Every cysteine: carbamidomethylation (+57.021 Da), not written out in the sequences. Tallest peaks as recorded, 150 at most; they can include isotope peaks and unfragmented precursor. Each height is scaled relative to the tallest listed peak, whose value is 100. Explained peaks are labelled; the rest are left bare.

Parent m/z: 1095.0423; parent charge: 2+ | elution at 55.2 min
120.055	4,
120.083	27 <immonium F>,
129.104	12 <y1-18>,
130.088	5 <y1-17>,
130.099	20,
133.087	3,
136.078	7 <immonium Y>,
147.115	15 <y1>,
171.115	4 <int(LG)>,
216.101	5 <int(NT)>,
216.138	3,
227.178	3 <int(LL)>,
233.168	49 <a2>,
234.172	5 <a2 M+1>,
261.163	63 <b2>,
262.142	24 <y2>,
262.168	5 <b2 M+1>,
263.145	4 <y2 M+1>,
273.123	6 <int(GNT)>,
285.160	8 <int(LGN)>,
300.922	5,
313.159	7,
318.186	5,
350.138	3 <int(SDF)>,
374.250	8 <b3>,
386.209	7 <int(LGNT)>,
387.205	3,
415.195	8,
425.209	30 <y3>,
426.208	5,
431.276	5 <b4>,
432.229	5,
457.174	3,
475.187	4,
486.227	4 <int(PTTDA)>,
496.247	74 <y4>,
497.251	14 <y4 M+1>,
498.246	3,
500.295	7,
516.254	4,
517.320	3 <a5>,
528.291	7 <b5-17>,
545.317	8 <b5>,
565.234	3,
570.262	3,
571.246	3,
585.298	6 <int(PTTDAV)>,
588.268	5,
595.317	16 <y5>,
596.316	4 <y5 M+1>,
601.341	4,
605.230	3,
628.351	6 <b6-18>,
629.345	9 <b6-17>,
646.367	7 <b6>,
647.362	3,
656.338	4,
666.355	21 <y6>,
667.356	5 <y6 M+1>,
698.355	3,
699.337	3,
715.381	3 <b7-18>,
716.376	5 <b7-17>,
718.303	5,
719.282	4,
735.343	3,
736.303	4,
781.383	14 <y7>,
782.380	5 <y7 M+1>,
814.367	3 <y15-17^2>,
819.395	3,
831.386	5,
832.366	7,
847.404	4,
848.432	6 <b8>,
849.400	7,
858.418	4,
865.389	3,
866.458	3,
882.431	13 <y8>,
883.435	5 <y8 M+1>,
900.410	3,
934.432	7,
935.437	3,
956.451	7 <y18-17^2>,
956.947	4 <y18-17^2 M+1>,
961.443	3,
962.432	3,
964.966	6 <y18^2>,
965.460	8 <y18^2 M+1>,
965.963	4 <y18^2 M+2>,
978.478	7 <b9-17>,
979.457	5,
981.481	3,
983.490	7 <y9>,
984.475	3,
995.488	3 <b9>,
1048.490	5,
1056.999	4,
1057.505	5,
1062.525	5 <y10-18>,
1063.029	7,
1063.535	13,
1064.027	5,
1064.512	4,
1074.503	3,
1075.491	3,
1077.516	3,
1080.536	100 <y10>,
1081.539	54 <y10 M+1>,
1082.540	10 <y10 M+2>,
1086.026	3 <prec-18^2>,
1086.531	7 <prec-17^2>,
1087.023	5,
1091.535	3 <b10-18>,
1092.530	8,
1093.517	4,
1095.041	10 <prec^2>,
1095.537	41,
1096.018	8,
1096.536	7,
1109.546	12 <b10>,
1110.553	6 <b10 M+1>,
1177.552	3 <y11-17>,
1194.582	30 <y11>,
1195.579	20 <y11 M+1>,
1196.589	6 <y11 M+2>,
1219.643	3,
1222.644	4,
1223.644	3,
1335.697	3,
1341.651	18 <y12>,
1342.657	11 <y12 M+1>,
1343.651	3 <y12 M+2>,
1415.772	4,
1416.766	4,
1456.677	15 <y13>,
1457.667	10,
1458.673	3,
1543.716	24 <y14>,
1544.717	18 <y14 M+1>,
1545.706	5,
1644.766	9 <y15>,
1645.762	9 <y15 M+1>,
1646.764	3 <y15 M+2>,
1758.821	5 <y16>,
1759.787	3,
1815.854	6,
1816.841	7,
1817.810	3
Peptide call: FLLGNTSDFNPTTDAVAYDK
Confidence: 0.99
Other possibilities: none
Molecular formula: C98H145N23O34
Theoretical neutral mass: 2188.0324 Da
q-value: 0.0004
Order not fixed by the main ion series: F1-L2

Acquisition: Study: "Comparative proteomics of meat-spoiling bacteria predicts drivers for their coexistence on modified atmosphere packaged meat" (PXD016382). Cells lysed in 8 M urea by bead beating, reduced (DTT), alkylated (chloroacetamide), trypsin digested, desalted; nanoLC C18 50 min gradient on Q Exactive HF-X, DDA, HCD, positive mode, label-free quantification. Peptides were generated by digestion with trypsin. How were the spectra acquired? On Q Exactive HF-X, using HCD.